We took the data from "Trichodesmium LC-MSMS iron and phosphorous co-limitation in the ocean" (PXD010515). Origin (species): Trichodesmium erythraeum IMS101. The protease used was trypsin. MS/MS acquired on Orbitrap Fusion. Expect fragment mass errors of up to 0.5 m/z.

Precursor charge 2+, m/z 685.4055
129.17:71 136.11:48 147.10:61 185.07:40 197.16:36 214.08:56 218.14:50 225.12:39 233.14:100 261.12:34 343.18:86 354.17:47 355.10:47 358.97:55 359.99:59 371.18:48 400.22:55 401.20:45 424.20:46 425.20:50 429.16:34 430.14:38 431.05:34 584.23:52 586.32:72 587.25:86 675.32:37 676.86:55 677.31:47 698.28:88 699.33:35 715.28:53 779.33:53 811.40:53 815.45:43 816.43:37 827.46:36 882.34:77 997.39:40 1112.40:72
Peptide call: QLEALKGELAVAK
Confidence in the match: 0.90
Mods: none
Chemical formula: C61H108N16O19
Theoretical neutral mass: 1368.7977 Da
Error: -0.9 ppm
Intensity explained: 28%
From protein: Alanine--tRNA ligase (alaS, Q10VG8)
Location: 742-754
Measured neutral mass: 1368.796 Da
Residues whose order the peaks leave open: Q1-E3, A4-L5, K6-V11
Matched peaks: y1-18 = 129.17; y1 = 147.10; a2 = 214.08; y2 = 218.14; b2-17 = 225.12; a3 = 343.18; b3-17 = 354.17; b3 = 371.18; b4-18 = 424.20; b4-17 = 425.20; y8 = 815.45